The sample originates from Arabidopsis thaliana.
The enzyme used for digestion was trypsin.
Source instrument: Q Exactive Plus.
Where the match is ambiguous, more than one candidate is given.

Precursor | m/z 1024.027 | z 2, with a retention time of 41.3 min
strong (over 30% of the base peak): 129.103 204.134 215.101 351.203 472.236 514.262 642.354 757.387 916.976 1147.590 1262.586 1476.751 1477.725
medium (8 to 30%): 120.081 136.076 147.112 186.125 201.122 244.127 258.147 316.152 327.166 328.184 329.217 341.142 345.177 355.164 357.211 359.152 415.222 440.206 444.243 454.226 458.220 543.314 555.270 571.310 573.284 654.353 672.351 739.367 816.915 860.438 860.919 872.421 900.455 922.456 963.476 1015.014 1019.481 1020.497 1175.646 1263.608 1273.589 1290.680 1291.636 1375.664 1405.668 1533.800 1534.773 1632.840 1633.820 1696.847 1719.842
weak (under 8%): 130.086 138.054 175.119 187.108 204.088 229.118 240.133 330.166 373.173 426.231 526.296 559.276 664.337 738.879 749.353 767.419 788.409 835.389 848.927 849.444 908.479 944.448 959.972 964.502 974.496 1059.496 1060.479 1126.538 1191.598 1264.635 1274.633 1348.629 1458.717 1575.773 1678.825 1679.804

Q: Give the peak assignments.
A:
* 120.081 = Imm-F
* 129.103 = y1-H2O
* 130.086 = y1-NH3
* 136.076 = Imm-Y
* 147.112 = y1
* 186.125 = y2-H2O
* 187.108 = a2
* 201.122 = internal IS
* 204.134 = y2
* 215.101 = b2
* 229.118 = internal DI
* 240.133 = internal ISG-H2O
* 244.127 = internal DK
* 258.147 = internal ISG
* 316.152 = internal DIS
* 328.184 = b3
* 330.166 = internal TLD
* 345.177 = internal SGVT
* 351.203 = y3
* 357.211 = internal LDK
* 373.173 = internal DISG
* 415.222 = b4
* 444.243 = a5
* 454.226 = b5-H2O
* 472.236 = b5
* 514.262 = y4
* 543.314 = a6
* 571.310 = b6
* 642.354 = y5
* 654.353 = b7-H2O
* 672.351 = b7
* 738.879 = y12++
* 739.367 = y6-H2O
* 757.387 = y6
* 767.419 = b8-H2O
* 788.409 = y13++
* 816.915 = y14++
* 848.927 = b15++
* 860.438 = y15++
* 872.421 = y7
* 900.455 = b9
* 908.479 = y16-NH3++
* 916.976 = y16++
* 922.456 = b16++
* 974.496 = y17++
* 1015.014 = p-H2O++
* 1019.481 = y8
* 1147.590 = y9
* 1175.646 = b11
* 1262.586 = y10
* 1290.680 = b12
* 1375.664 = y11
* 1405.668 = b13
* 1458.717 = y12-H2O
* 1476.751 = y12
* 1533.800 = b14
* 1632.840 = y14
* 1678.825 = b15-H2O
* 1679.804 = b15-NH3
* 1696.847 = b15
* 1719.842 = y15

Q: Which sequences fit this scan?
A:
1. VDISGVTLDKFDDKYFGK (0.99)

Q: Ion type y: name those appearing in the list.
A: y1, y2, y3, y4, y5, y6, y7, y8, y9, y10, y11, y12, y13, y14, y15, y16 and y17.